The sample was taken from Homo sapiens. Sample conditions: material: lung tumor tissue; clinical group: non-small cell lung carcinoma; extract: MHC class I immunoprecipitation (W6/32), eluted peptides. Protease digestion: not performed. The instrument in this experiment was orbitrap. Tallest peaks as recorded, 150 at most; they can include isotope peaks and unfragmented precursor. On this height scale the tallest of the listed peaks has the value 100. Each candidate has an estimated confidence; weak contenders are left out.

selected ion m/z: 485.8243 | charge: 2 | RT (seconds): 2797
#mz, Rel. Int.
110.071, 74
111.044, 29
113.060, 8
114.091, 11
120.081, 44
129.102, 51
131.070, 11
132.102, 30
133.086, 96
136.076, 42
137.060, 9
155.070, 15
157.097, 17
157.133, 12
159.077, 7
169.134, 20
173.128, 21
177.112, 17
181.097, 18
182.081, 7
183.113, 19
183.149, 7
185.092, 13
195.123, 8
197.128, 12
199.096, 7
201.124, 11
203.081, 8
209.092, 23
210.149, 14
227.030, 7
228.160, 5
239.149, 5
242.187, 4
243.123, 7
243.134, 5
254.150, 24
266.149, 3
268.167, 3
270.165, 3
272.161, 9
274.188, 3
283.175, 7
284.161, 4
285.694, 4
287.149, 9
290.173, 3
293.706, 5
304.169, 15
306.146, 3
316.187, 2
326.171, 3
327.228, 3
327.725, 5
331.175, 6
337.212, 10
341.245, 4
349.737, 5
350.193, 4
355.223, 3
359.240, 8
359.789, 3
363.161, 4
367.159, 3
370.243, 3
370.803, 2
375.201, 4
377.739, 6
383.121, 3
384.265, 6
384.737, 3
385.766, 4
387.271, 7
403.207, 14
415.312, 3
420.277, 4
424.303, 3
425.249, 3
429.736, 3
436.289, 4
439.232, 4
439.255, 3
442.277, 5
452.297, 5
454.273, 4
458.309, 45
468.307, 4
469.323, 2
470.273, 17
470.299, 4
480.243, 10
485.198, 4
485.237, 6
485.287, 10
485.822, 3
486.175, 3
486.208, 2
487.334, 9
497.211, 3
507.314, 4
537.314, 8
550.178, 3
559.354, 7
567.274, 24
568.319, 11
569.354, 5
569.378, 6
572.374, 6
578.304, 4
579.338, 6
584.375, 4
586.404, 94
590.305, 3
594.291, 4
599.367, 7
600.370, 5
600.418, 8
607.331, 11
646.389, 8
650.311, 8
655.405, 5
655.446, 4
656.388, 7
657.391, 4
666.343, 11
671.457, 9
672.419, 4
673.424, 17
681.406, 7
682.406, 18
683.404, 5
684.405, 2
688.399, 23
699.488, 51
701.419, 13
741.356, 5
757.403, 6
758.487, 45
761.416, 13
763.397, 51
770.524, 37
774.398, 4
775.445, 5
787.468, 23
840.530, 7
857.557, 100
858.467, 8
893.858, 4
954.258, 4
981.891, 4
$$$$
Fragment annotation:
857.557 → y(8)
586.404 → y(5)
699.488 → y(6)
458.309 → y(4)
770.524 → y(7)
254.150 → b(3)-H2O
173.128 → a(2)
183.113 → b(2)-H2O
201.124 → b(2)
272.161 → b(3)
840.530 → y(8)-NH3
387.271 → y(3)
569.378 → y(5)-NH3
293.706 → y(5)^2
420.277 → y(8)-H2O^2
385.766 → y(7)^2
584.375 → b(6)
485.822 → parent^2
274.188 → y(2)
370.243 → y(3)-NH3
469.323 → internal KALR
Top hit: ISAIKALRV, confident
Modifications: none
Molecular formula: C44H83N13O11
Monoisotopic mass: 969.6335 Da
Matched intensity: 26%
Cleavages seen: 7 of 8
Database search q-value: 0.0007
Protein match: Anaphase-promoting complex subunit 2 (ANAPC2, Q9UJX6)
Protein positions: 401-409
Taxon: Homo sapiens
Observed mass: 969.634 Da